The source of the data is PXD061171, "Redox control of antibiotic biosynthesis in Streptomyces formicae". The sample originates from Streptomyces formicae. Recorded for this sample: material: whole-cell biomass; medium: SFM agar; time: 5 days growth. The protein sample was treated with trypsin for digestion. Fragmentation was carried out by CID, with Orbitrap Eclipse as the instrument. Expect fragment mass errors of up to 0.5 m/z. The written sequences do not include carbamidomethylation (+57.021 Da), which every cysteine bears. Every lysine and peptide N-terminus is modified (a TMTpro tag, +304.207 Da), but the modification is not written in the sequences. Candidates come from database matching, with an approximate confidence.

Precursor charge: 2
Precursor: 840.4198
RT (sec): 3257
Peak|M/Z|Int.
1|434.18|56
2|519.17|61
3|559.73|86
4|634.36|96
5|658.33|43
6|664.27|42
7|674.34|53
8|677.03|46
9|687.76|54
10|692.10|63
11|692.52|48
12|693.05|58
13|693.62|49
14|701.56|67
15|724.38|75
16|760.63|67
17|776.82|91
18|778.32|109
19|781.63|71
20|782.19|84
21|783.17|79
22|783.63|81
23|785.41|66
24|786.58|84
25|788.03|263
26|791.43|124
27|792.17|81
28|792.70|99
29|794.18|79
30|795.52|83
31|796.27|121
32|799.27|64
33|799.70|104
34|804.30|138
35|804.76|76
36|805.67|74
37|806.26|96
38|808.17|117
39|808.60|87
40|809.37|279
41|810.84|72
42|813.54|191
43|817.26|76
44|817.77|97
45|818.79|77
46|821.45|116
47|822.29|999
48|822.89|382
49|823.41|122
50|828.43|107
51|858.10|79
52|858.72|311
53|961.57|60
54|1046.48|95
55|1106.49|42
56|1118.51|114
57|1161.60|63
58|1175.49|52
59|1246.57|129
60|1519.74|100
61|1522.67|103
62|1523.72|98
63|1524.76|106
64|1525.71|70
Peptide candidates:
* EAEQQAAESAWR, good
Modified residues: only the fixed ones; Chemical formula: C65[13C]7H111N19[15N]2O25; Monoisotopic mass: 1678.8236 Da; Intensity explained: 9%; Observed mass: 1678.825 Da
Marked peaks:
  1246.57 y11+
  634.36 b3+
  1046.48 y9+
  1161.60 b8+
  519.17 y4+
  961.57 b6+
  434.18 b1+
  1175.49 y10+